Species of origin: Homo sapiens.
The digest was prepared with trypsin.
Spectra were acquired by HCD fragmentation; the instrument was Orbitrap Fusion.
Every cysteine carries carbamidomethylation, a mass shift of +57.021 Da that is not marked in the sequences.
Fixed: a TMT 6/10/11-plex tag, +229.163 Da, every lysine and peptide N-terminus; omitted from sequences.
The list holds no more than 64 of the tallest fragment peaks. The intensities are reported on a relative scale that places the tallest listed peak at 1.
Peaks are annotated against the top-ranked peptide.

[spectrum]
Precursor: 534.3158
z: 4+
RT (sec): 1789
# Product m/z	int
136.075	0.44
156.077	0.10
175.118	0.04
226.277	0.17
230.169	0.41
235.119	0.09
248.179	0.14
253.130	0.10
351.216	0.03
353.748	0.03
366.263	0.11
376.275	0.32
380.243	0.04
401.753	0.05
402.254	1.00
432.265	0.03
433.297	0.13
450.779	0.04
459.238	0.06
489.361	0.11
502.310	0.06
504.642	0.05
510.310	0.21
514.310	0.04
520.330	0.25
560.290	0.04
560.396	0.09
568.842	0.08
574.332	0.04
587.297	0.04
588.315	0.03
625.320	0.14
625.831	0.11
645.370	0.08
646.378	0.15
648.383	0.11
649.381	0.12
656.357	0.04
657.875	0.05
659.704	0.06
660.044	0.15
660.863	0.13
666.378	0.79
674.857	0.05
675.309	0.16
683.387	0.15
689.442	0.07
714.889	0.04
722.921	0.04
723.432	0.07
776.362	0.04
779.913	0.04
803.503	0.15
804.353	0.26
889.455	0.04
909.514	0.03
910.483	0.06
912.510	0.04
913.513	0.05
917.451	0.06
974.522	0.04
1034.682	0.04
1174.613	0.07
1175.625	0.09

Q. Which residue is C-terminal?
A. K = lysine.

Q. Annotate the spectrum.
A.
- y1, 376.275
- y2, 489.361
- y3, 560.396
- y4, 689.442
- y9^2+, 666.378
- b3, 803.503
- b3^2+, 402.254
- b4^2+, 450.779
- b6-17^2+, 568.842
- int(PPR), 351.216
- int(PRYEE), 675.309
- immonium Y, 136.075
- tag ion, 230.169

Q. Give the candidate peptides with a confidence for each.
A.
1) TKDPPRYEEAIK	0.99

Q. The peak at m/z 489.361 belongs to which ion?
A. The m/z 489.361 peak is y2, meaning the last 2 residues (IK), charge 1+.

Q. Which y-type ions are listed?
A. y1, y2, y3, y4 and y9.